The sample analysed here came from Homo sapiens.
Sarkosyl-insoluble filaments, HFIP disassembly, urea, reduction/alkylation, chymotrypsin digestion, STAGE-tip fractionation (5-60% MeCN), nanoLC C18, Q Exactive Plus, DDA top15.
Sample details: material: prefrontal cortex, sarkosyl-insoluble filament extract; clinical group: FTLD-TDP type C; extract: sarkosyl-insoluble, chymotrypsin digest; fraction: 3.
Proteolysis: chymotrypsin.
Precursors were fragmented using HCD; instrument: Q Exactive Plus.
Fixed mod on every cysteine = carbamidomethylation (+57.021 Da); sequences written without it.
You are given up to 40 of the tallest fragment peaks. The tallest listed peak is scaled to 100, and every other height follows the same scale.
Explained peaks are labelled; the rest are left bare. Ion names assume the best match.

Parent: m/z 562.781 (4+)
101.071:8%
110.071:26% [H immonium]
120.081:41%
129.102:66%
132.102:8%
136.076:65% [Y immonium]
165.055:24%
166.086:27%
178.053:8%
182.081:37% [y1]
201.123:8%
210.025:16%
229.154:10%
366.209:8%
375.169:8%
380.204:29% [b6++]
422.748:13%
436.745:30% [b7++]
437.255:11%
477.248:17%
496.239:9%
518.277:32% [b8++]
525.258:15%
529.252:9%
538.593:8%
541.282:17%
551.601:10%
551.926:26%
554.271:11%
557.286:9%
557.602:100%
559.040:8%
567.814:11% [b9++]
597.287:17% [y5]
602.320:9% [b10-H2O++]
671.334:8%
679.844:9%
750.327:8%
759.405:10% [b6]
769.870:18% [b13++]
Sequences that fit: {"HLRTNHIYVSSDDIKETGY": "90%"}
Mods: none | Molecular formula: C98H150N28O33 | Bonds covered: 7 of 18 | Order not shown by the fragments: H1-H6, S10-D13, K15-G18